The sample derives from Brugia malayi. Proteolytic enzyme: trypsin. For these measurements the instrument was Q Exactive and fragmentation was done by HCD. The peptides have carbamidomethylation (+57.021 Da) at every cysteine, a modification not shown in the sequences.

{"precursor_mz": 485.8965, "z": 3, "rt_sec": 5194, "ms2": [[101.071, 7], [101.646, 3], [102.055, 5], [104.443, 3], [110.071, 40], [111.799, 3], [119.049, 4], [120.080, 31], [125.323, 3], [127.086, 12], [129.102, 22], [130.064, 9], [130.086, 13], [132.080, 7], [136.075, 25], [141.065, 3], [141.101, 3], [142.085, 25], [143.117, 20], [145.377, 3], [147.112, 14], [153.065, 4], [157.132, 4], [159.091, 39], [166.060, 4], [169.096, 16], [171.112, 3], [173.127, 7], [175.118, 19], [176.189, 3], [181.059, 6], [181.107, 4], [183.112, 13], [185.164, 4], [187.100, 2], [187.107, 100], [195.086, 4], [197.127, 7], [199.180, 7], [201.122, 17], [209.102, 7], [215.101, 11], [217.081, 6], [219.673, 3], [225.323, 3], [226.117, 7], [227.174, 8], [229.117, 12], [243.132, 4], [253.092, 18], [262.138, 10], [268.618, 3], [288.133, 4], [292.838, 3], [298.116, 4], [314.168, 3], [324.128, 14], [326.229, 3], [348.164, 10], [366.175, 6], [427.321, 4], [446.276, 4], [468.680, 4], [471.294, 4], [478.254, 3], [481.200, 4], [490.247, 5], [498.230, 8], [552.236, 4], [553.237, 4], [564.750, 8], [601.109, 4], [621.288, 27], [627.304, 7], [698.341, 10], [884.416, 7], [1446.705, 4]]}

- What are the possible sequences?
  DVLDEWAHDIDK
Confidence: 99%

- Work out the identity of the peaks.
  a2 187.107, H immonium 110.071, W immonium 159.091, y10^2 621.288, y1-18 129.102, int. AHD 324.128, y1 147.112, y1-17 130.086, b2 215.101, y2 262.138, y6 698.341, y9^2 564.750, y8-18^2 498.230, y5 627.304, y7 884.416, int. HDI 366.175, y4 490.247, E immonium 102.055, int. HDID 481.200

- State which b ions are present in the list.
  b2.